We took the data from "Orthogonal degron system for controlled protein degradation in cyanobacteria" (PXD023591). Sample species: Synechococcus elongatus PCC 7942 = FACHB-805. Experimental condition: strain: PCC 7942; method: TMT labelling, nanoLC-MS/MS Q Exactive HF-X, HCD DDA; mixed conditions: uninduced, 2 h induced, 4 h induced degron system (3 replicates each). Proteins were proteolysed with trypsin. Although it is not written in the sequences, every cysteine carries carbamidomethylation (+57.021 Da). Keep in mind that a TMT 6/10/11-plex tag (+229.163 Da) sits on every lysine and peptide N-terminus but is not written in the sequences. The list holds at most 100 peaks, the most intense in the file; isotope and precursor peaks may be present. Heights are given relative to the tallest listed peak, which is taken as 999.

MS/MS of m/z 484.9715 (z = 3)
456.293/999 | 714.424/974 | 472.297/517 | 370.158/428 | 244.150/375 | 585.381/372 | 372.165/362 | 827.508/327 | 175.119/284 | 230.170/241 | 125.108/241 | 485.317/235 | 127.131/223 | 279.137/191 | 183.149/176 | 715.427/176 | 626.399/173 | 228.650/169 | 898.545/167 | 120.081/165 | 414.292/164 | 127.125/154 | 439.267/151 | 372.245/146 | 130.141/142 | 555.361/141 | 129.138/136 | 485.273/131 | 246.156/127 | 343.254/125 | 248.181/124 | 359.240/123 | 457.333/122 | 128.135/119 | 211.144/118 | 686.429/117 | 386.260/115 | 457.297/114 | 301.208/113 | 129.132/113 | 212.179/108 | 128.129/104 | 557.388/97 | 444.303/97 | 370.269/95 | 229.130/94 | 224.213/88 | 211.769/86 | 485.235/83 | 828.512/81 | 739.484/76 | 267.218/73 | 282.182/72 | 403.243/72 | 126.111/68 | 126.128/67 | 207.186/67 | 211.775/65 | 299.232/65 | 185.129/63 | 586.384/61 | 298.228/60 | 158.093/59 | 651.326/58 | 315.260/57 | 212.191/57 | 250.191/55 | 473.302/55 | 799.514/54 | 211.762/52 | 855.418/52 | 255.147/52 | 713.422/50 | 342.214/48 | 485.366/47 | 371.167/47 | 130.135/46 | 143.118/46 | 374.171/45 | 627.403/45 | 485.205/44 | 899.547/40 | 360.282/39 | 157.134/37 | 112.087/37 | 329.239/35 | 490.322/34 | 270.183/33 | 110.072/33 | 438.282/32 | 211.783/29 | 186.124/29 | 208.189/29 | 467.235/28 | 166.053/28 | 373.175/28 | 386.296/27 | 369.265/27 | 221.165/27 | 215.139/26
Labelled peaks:
175.119 → y1+ +R
246.156 → y2+ +A
359.240 → y3+ +L
456.293 → y4+ +P
228.650 → y4++
555.361 → y5+ +V
626.399 → y6+ +A
739.484 → y7+ +L
343.254 → b1+ +L
472.297 → b2+ +E
585.381 → b3+ +I
714.424 → b4+ +E
827.508 → b5+ +L
898.545 → b6+ +A
158.093 → y1-NH3+
229.130 → y2-NH3+
342.214 → y3-NH3+
438.282 → y4-H2O+
439.267 → y4-NH3+
315.260 → a1+
444.303 → a2+
557.388 → a3+
686.429 → a4+
799.514 → a5+
157.134 → internal LA-CO
183.149 → internal PL-CO
185.129 → internal LA
211.144 → internal PL
282.182 → internal PLA
112.087 → immonium R-NH3
230.170 → cleaved tag
126.128 → tag reporter
127.125 → tag reporter
127.131 → tag reporter
128.129 → tag reporter
128.135 → tag reporter
129.132 → tag reporter
129.138 → tag reporter
130.135 → tag reporter
130.141 → tag reporter
457.297 → y4+ isotope
473.302 → b2+ isotope
586.384 → b3+ isotope
627.403 → y6+ isotope
715.427 → b4+ isotope
828.512 → b5+ isotope
899.547 → b6+ isotope
Best candidate: LEIELAVPLAR
Probability: 99%
Other contenders: n/a
Monoisotopic mass: 1451.8915 Da | Mass error: +0.8 ppm | Protein's organism: Synechococcus elongatus | Measured neutral mass: 1451.893 Da | Residues whose order the peaks leave open: none